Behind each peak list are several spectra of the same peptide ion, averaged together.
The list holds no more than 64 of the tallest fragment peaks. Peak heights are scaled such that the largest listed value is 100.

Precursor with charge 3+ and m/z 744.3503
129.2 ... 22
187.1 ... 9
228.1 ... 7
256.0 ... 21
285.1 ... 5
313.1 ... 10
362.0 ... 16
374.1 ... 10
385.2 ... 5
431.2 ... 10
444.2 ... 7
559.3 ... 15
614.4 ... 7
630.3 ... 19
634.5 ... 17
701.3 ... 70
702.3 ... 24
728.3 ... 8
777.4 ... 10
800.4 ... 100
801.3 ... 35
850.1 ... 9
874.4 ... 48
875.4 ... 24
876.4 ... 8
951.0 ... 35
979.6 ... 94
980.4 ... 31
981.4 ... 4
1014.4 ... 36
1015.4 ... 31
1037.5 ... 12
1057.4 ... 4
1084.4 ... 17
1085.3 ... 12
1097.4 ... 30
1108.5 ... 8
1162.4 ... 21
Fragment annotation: 129.2 = y1-H2O; 228.1 = y2-H2O; 256.0 = b3-H2O; 313.1 = b4-H2O; 431.2 = y4; 559.3 = y6; 630.3 = y7; 634.5 = y18³⁺; 777.4 = y8; 800.4 = y15-H2O²⁺; 874.4 = y9; 875.4 = y9 M+1; 951.0 = y18²⁺; 979.6 = y19²⁺; 1037.5 = y10; 1108.5 = y11
Top hit: SSVGPDAQEDHAYPFAGAANVK
How sure: 90%
Close rivals: nothing close
Modifications: none | Molecular formula: C97H143N27O34 | Intensity explained: 53% | Bond coverage: 9 of 21

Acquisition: The analysed material came from Zea mays. The data were collected using HCD fragmentation. Expect fragment mass errors of up to 0.5 m/z.